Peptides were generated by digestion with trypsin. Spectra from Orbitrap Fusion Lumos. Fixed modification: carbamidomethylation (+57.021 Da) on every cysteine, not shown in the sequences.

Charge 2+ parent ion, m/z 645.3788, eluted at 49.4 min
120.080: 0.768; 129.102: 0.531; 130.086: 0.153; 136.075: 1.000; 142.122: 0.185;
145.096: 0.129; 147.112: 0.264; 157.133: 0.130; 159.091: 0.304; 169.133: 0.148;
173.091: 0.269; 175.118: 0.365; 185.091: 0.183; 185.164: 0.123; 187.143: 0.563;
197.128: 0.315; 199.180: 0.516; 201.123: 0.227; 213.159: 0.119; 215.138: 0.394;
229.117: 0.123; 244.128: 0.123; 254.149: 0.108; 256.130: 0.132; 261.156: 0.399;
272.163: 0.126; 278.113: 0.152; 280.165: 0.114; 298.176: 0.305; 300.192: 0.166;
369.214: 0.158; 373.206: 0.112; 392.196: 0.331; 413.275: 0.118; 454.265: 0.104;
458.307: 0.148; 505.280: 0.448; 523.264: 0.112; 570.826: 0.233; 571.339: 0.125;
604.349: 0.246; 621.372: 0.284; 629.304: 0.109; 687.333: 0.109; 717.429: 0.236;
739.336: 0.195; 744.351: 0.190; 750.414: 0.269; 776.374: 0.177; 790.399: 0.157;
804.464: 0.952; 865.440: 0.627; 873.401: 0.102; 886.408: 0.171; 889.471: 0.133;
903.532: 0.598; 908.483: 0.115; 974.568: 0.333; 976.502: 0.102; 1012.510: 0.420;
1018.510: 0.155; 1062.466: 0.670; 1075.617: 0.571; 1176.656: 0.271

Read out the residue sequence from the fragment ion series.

With m/z 645.3788 and charge 2+, the precursor has a neutral mass of 1288.743 Da.

y ions: C-terminus first, starting mass water plus a proton (19.018):
y1 147.112: +128.094 = K
y2 261.156: +114.044 = N
y3 392.196: +131.040 = M
y4 505.280: +113.084 = L/I
y5 604.349: +99.069 = V
y6 717.429: +113.080 = L/I
y7 804.464: +87.035 = S
y8 903.532: +99.068 = V
y9 974.568: +71.036 = A
y10 1075.617: +101.049 = T
y11 1176.656: +101.039 = T
Remaining mass between the last y ion and MH+: 113.09 = L/I

Matched to ITTAVSLVLMNK, 1288.742 Da calc. Note that the steps do not separate L from I.

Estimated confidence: 0.99
Fragment assignments: 129.10 [y1-H2O]; 130.09 [y1-NH3]; 147.11 [y1]; 187.14 [a2]; 197.13 [b2-H2O]; 215.14 [b2]; 244.13 [y2-NH3]; 261.16 [y2]; 298.18 [b3-H2O]; 300.19 [internal VSL]; 369.21 [b4-H2O]; 373.21 [internal TTAV]; 392.20 [y3]; 413.28 [internal SLVL]; 505.28 [y4]; 604.35 [y5]; 717.43 [y6]; 804.46 [y7]; 903.53 [y8]; 974.57 [y9]; 1075.62 [y10]; 1176.66 [y11]
Likely co-fragmented peptide: GGYFDEYGIIR (2+, m/z 645.31): 175.12 [y1]; 278.11 [b3]; 458.31 [y4]; 621.37 [y5]; 750.41 [y6]; 865.44 [y7]; 1012.51 [y8]